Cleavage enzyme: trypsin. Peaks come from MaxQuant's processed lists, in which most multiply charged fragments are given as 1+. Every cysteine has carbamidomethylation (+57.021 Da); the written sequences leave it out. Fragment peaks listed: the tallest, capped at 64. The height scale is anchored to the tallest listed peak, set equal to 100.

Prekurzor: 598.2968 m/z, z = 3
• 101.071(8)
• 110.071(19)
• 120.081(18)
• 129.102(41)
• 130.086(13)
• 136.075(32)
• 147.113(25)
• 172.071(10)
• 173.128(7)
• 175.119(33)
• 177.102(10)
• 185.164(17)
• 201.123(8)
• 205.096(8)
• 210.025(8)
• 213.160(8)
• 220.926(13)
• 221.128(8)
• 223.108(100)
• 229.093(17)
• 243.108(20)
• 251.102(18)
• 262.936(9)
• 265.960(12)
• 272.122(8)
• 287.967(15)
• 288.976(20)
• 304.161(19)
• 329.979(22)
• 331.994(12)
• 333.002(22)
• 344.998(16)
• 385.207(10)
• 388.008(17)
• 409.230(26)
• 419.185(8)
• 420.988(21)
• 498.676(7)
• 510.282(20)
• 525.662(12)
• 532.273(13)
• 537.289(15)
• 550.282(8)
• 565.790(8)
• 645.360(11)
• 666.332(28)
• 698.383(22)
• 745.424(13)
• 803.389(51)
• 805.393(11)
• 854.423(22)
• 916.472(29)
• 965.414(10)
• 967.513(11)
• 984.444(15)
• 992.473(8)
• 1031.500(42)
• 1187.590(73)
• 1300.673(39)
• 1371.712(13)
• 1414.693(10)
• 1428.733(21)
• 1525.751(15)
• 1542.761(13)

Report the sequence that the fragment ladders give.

The 3+ precursor ion, m/z 598.2968, has neutral mass 1791.869 Da.

The y ions, taken from the C-terminus, build up from water plus a proton (19.018):
y1 175.119: +156.101 = R
y3 409.230: +234.111 = perhaps A + Y, or F + S, or H + P (order unknown)
y4 537.289: +128.059 = Q
y5 666.332: +129.043 = E
y6 803.389: +137.057 = H
y7 916.472: +113.083 = L/I
y8 1031.500: +115.028 = D
y? 1187.590: +156.090 = perhaps R, or G + V (order unknown)
y? 1300.673: +113.083 = L/I
y? 1371.712: +71.039 = A
y? 1428.733: +57.021 = G
y? 1542.761: +114.028 = N
The last y ion falls 250.11 short of MH+, which corresponds to perhaps S + Y (order unknown)

Combined: [250.11]NGAL[156.090]DLHEQ[234.111]R. These steps give only the mass of each gap. I and L are not distinguished.

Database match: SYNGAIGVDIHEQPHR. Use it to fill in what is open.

250.11: SY, 250.095 by calculation
156.090: GV, 156.090 by calculation
234.111: PH, 234.112 by calculation
Whole peptide: calculated 1791.865 Da, measured 1791.869.

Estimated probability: 99%
Fragment ions: imm Q = 101.071 | imm H = 110.071 | imm Y = 136.075 | internal NG = 172.071 | y(1) = 175.119 | a(2) = 223.108 | internal NGA = 243.108 | b(2) = 251.102 | internal GVD = 272.122 | internal IGVD = 385.207 | y(3) = 409.230 | y(4) = 537.289 | y(9)++ = 565.790 | y(5) = 666.332 | y(6) = 803.389 | y(7) = 916.472 | y(8) = 1031.500 | y(10) = 1187.590 | y(11) = 1300.673 | y(12) = 1371.712 | y(13) = 1428.733 | y(14)-NH3 = 1525.751 | y(14) = 1542.761